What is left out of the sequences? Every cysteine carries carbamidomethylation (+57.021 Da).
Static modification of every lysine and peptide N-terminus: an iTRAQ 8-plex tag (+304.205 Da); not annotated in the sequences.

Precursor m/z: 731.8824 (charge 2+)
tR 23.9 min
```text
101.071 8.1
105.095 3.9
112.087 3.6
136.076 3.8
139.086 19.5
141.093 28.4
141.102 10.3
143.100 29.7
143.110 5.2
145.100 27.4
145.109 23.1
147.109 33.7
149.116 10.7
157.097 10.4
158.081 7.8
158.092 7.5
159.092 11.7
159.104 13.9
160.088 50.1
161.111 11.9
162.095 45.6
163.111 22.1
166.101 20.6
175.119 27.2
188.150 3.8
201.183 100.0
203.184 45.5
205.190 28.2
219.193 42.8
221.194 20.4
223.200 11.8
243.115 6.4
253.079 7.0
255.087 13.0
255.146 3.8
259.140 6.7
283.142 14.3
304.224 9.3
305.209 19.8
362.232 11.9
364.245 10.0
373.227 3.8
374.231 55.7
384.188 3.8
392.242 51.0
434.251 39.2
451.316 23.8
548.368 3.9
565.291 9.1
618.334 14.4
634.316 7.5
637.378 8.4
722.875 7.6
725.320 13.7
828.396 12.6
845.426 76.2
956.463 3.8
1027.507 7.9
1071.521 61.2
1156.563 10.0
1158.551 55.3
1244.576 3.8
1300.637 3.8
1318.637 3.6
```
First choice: SPEPGQTWTR
How sure: highly likely, 90%
Chemical formula: C57[13C]7H99N18[15N]O20; Monoisotopic mass: 1461.7519 Da; Precursor mass error: -1.1 ppm; Intensity explained: 24%; Protein match: Neuroblast differentiation-associated protein AHNAK (AHNAK, Q09666); Position in protein: 93-102; Organism: Homo sapiens; Observed mass: 1461.750 Da; Order not fixed by the main ion series: P2-E3, P4-T9
Peak identities:
```text
101.071 8.1 (immonium Q)
105.095 3.9 (?)
112.087 3.6 (immonium R-NH3)
136.076 3.8 (?)
139.086 19.5 (?)
141.093 28.4 (?)
141.102 10.3 (?)
143.100 29.7 (?)
143.110 5.2 (?)
145.100 27.4 (?)
145.109 23.1 (?)
147.109 33.7 (?)
149.116 10.7 (?)
157.097 10.4 (?)
158.081 7.8 (?)
158.092 7.5 (y1-NH3)
159.092 11.7 (immonium W)
159.104 13.9 (?)
160.088 50.1 (?)
161.111 11.9 (?)
162.095 45.6 (?)
163.111 22.1 (?)
166.101 20.6 (?)
175.119 27.2 (y1)
188.150 3.8 (?)
201.183 100.0 (?)
203.184 45.5 (?)
205.190 28.2 (?)
219.193 42.8 (?)
221.194 20.4 (?)
223.200 11.8 (?)
243.115 6.4 (?)
253.079 7.0 (?)
255.087 13.0 (?)
255.146 3.8 (?)
259.140 6.7 (y2-NH3)
283.142 14.3 (int(PGQ))
304.224 9.3 (?)
305.209 19.8 (?)
362.232 11.9 (?)
364.245 10.0 (?)
373.227 3.8 (?)
374.231 55.7 (?)
384.188 3.8 (int(PGQT))
392.242 51.0 (b1)
434.251 39.2 (?)
451.316 23.8 (?)
548.368 3.9 (?)
565.291 9.1 (?)
618.334 14.4 (b3)
634.316 7.5 (?)
637.378 8.4 (?)
722.875 7.6 (prec-H2O++)
725.320 13.7 (?)
828.396 12.6 (y7-NH3)
845.426 76.2 (y7)
956.463 3.8 (y8-H2O)
1027.507 7.9 (?)
1071.521 61.2 (y9)
1156.563 10.0 (?)
1158.551 55.3 (?)
1244.576 3.8 (?)
1300.637 3.8 (?)
1318.637 3.6 (?)
```

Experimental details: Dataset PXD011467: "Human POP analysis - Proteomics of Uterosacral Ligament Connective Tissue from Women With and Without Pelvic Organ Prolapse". The sample originates from Homo sapiens. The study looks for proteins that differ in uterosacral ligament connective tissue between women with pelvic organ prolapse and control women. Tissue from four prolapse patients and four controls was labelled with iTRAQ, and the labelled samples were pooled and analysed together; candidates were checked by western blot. The sample: material: uterosacral ligament connective tissue. Protease: trypsin. Data acquired on Q Exactive.